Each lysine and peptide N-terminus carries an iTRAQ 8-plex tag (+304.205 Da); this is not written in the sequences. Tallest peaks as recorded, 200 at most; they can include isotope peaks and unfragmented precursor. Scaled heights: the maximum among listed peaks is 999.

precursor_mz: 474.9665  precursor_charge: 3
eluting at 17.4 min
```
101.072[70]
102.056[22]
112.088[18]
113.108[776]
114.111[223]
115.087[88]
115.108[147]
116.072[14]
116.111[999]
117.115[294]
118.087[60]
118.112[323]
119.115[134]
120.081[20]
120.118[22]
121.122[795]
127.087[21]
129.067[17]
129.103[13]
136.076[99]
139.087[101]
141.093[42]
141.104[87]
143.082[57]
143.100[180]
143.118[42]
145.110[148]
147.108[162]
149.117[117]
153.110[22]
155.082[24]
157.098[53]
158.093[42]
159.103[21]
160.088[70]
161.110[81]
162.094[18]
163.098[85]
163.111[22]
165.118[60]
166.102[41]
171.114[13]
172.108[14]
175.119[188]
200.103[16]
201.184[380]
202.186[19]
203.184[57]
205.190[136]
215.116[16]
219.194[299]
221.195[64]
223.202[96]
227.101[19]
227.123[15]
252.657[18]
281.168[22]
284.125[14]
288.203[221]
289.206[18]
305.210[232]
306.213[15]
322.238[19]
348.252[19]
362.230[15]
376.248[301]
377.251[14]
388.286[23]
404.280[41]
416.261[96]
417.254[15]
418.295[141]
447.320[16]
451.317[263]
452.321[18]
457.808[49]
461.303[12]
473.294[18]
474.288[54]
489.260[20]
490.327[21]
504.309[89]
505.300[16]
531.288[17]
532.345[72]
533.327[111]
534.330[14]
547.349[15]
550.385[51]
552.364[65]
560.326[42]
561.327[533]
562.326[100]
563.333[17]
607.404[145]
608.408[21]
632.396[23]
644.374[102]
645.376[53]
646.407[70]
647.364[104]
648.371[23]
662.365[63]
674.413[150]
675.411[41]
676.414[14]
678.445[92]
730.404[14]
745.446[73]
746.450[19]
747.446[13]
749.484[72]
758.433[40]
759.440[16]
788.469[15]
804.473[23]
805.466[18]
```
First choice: AQGLAAGKV (99%)
Mods: only the fixed ones; Formula: C49[13C]14H111N17[15N]2O17; Intensity explained: 54%; Neutral mass: 1421.878 Da; Order taken from the database: K8-V9
Ions assigned: 550.385 y2; 607.404 y3; 678.445 y4; 749.484 y5; 376.248 b1; 504.309 b2; 561.327 b3; 674.413 b4; 745.446 b5; 348.252 a1; 533.327 a3; 200.103 int. AAG; 101.072 immonium Q; 305.210 intact tag; 113.108 reporter ion; 114.111 reporter ion; 115.108 reporter ion; 116.111 reporter ion; 117.115 reporter ion; 118.112 reporter ion; 119.115 reporter ion; 120.118 reporter ion; 121.122 reporter ion; 306.213 intact tag+i; 377.251 b1+i; 534.330 a3+i; 562.326 b3+i; 563.333 b3+2i; 608.408 y3+i; 675.411 b4+i; 676.414 b4+2i; 746.450 b5+i; 747.446 b5+2i

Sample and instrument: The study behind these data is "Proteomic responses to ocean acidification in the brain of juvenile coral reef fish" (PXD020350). Sample origin: Acanthochromis polyacanthus. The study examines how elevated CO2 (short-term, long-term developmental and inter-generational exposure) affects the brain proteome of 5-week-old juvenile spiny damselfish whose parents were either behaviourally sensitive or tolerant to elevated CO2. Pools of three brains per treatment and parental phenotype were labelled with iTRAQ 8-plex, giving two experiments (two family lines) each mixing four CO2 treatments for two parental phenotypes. The digest was prepared with trypsin. The mass spectrometer used for acquisition was Q Exactive HF.